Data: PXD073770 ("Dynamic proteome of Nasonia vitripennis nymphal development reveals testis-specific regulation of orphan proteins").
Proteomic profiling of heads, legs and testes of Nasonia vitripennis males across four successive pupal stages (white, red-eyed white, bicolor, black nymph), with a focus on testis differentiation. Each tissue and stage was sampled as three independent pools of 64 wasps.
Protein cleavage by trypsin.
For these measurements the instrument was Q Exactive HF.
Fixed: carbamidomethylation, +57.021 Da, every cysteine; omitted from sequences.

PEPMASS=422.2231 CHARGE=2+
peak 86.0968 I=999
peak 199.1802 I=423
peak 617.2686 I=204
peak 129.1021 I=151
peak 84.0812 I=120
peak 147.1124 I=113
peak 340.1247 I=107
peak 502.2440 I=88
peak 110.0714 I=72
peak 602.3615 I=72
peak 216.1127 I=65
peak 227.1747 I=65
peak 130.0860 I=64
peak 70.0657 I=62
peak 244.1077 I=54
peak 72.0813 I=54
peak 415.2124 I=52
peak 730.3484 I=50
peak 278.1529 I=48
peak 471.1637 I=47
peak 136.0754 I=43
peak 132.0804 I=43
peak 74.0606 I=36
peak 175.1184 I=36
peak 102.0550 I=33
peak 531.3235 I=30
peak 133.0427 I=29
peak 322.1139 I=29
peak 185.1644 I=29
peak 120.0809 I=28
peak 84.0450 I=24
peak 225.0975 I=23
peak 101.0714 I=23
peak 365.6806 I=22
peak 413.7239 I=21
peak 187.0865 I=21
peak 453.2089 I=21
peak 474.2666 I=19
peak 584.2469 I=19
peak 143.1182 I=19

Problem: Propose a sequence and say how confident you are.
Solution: LLDSHMK [99%]

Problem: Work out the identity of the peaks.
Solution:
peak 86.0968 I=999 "imm L/I"
peak 199.1802 I=423 "a(2)"
peak 617.2686 I=204 "y(5)"
peak 129.1021 I=151 "y(1)-H2O"
peak 84.0812 I=120 "imm K-NH3"
peak 147.1124 I=113 "y(1)"
peak 340.1247 I=107 "internal-DSH"
peak 502.2440 I=88 "y(4)"
peak 110.0714 I=72 "imm H"
peak 602.3615 I=72 "?"
peak 216.1127 I=65 "?"
peak 227.1747 I=65 "b(2)"
peak 130.0860 I=64 "y(1)-NH3"
peak 70.0657 I=62 "?"
peak 244.1077 I=54 "?"
peak 72.0813 I=54 "?"
peak 415.2124 I=52 "y(3)"
peak 730.3484 I=50 "y(6)"
peak 278.1529 I=48 "y(2)"
peak 471.1637 I=47 "internal-DSHM"
peak 136.0754 I=43 "?"
peak 132.0804 I=43 "?"
peak 74.0606 I=36 "?"
peak 175.1184 I=36 "?"
peak 102.0550 I=33 "?"
peak 531.3235 I=30 "?"
peak 133.0427 I=29 "?"
peak 322.1139 I=29 "internal-DSH-H2O"
peak 185.1644 I=29 "?"
peak 120.0809 I=28 "?"
peak 84.0450 I=24 "?"
peak 225.0975 I=23 "internal-SH"
peak 101.0714 I=23 "?"
peak 365.6806 I=22 "y(6)++"
peak 413.7239 I=21 "?"
peak 187.0865 I=21 "?"
peak 453.2089 I=21 "internal-LDSH"
peak 474.2666 I=19 "?"
peak 584.2469 I=19 "?"
peak 143.1182 I=19 "?"